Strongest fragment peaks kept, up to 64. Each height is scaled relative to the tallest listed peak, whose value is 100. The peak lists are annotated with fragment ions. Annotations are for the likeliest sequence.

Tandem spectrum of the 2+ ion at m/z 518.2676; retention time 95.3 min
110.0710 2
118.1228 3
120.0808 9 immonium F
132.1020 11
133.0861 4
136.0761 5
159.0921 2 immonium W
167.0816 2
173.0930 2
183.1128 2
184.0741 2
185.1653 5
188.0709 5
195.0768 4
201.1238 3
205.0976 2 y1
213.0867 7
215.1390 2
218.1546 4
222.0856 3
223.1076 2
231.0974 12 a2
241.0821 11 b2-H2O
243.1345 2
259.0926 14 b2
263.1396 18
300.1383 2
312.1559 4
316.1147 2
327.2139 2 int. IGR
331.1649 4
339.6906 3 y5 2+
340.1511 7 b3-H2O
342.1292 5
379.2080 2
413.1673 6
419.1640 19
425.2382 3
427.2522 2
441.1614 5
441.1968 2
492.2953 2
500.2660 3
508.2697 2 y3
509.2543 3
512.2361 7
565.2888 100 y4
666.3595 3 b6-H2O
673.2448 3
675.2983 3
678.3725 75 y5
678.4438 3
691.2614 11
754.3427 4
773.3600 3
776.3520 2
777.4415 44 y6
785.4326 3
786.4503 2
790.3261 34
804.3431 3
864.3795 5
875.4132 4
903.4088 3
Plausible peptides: {"EEVIGRFW": 0.99}
Modified residues: none
Elemental formula: C49H70N12O13
Theoretical neutral mass: 1034.5185 Da
Intensity explained: 54%
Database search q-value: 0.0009
Protein's organism: Homo sapiens
Order not shown by the fragments: R6-F7

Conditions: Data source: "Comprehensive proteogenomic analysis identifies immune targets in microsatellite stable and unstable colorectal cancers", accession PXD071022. This sample is of Homo sapiens origin. Sample details: material: primary tumor tissue (rectum); clinical group: rectum adenocarcinoma; extract: HLA class I peptides (W6/32 immunoprecipitation). No digest: the peptides were measured without adding a protease. These spectra were measured on Orbitrap Ascend.